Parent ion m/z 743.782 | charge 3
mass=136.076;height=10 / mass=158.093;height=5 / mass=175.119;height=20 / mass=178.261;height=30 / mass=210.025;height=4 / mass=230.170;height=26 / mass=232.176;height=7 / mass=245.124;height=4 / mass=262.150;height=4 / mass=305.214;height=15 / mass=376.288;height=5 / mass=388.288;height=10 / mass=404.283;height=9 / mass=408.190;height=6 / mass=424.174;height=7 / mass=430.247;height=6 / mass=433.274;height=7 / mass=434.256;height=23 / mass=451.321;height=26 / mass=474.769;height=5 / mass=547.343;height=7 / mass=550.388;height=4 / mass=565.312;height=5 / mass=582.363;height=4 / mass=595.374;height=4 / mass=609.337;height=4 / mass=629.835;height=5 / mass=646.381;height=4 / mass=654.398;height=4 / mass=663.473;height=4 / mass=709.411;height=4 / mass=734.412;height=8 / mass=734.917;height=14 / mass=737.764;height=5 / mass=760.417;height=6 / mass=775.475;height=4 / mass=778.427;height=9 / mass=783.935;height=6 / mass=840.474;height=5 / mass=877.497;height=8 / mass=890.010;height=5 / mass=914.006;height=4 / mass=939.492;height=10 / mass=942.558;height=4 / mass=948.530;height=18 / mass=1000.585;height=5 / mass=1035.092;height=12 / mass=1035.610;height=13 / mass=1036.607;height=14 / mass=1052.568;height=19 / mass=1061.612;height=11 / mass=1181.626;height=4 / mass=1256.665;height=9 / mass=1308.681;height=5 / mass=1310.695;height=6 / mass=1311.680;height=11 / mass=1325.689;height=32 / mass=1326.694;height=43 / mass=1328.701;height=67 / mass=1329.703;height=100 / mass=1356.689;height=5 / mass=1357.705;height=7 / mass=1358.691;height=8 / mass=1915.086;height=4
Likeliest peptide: (tmtpro)-QLEQSEK(tmtpro)DLVK(tmtpro)
Certainty: 90%
Intensity explained: 9% | Bonds covered: 4 of 10 | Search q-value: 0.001 | Protein match: Protein RUFY3 (Rufy3, Q9D394) | Residues the ladder does not order: L2-D8
Annotated peaks:
mz,ion
305.21,whole tag
433.27,b1
451.32,y1
550.39,y2
663.47,y3
783.94,b8++
840.47,b9++
890.01,b10++
Likely co-fragmented peptide: (tmtpro)-ELGSSVALYSR, charge 2, m/z 743.41; its peaks: y1 175.12, y2 262.15, b2 547.34, y5 609.34, b5 778.43, b6 877.50, y9 939.49, b7 948.53, y10 1052.57, b8 1061.61

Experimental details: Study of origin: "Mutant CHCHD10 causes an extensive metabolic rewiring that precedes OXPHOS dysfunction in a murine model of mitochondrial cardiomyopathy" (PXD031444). The sample material stems from Mus musculus. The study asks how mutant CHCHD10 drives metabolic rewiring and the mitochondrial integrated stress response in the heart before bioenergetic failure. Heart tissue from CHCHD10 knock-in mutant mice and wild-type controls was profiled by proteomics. enzyme=trypsin. Instrument used: Orbitrap Fusion Lumos. Fragmentation used: HCD.